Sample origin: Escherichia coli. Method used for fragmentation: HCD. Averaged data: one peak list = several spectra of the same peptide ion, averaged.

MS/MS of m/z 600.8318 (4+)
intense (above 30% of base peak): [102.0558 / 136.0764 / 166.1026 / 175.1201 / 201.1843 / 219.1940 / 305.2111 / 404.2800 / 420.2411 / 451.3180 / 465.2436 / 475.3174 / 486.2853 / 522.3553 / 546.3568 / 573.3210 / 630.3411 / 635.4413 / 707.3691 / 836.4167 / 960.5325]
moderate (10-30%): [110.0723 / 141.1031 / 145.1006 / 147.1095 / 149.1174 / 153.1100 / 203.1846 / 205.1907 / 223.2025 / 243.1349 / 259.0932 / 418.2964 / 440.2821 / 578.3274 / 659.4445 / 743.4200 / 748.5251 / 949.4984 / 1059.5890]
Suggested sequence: (itraq8)-C(cam)LEELAAGNNEFLLAK(itraq8) - almost certain
Mods: an iTRAQ 8-plex tag on the N-terminus, carbamidomethylation on C1 and an iTRAQ 8-plex tag on K16; Molecular formula: C92[13C]14H174N26[15N]2O32S; Calculated mass: 2399.2980 Da; Matched intensity: 35%; Order not fixed by the main ion series: A6-F12
Peak assignments: 451.3180 y1; 522.3553 y2; 102.0558 imm E; 836.4167 b4; 465.2436 b1; 305.2111 whole tag; 707.3691 b3; 635.4413 y3; 748.5251 y4; 949.4984 b5; 578.3274 b2